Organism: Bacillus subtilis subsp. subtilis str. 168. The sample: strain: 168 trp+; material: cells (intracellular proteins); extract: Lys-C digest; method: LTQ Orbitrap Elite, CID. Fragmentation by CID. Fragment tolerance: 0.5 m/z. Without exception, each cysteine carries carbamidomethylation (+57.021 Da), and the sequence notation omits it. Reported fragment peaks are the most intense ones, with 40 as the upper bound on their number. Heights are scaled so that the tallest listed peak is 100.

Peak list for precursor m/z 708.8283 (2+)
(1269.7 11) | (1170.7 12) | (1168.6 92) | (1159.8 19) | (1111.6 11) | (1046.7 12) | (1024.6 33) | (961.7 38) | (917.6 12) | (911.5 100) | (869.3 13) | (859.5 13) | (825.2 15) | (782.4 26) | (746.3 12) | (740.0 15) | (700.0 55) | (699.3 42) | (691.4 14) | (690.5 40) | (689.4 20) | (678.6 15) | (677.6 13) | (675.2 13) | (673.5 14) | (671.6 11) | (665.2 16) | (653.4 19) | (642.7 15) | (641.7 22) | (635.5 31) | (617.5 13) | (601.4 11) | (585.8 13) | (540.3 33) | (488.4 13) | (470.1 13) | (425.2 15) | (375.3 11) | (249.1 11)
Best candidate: FTGSIEEIDYDK
How sure: 0.99
Modified residues: none | Calculated monoisotopic mass: 1415.6456 Da | Cleavages seen: 9 of 11 | Species: Bacillus subtilis | Observed mass: 1415.642 Da | Cleavage: one end was not made by the enzyme | Stretches of unproven order: Y10-K12
Fragment annotation:
- 249.1: b2+
- 375.3: b4-H2O+
- 425.2: y3+
- 488.4: b5-H2O+
- 540.3: y4+
- 635.5: y11++ or b6+
- 653.4: y5+
- 700.0: precursor-H2O++
- 782.4: y6+
- 859.5: b8-H2O+
- 911.5: y7+
- 1024.6: y8+
- 1111.6: y9+
- 1168.6: y10+
- 1269.7: y11+